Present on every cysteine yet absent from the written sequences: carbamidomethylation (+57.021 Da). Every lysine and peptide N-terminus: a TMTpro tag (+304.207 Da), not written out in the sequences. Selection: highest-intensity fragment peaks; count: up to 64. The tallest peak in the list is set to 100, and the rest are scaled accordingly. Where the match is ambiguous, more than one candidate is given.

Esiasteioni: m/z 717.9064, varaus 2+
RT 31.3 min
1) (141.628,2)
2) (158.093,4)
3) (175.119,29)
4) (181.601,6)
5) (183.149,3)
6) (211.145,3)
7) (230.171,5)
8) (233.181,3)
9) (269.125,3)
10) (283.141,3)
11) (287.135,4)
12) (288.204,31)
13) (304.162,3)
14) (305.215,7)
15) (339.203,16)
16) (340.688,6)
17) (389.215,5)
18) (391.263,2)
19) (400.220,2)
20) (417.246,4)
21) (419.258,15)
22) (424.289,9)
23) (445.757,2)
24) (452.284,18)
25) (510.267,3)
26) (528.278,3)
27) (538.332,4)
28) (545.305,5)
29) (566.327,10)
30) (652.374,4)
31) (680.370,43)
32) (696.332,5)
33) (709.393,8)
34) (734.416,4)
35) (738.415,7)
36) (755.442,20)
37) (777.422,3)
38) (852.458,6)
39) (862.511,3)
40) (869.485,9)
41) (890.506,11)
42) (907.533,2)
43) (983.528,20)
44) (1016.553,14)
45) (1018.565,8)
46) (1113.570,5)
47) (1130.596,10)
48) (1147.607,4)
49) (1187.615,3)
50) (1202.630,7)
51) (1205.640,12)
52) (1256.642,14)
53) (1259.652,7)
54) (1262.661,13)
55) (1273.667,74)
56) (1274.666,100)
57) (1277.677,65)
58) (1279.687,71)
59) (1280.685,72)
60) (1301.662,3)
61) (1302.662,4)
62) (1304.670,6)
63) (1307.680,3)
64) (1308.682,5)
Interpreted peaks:
| m/z | ion |
|---|---|
| 175.119 | y1 |
| 304.162 | y2 |
| 417.246 | y3 |
| 545.305 | y4 |
| 755.442 | y6 |
| 869.485 | y7 |
| 1016.553 | y8 |
| 419.258 | b1 |
| 566.327 | b2 |
| 680.370 | b3 |
| 777.422 | b4 |
| 890.506 | b5 |
| 1018.565 | b6 |
| 158.093 | y1-NH3 |
| 287.135 | y2-NH3 |
| 400.220 | y3-NH3 |
| 528.278 | y4-NH3 |
| 738.415 | y6-NH3 |
| 852.458 | y7-NH3 |
| 391.263 | a1 |
| 538.332 | a2 |
| 652.374 | a3 |
| 862.511 | a5 |
| 709.393 | precursor-NH3^2 |
| 339.203 | int PLQ |
| 452.284 | int PLQI |
| 305.215 | cleaved tag |
Best match: NFNPLQIER (prob. 99%)
Modifications: only the fixed ones
Error: +2.2 ppm
Matched intensity: 31%
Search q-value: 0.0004
Species: Mus musculus
Peptide ends: one end was not made by the enzyme
Order taken from the database: none

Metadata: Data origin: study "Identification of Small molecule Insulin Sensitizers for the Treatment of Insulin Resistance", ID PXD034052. The sample comes from Mus musculus. Experimental condition: multiplex: pooled TMTpro-16plex channels of mixed experimental conditions. The protein sample was treated with trypsin for digestion. Mass spectrometer: Orbitrap Eclipse. Fragmentation method: HCD.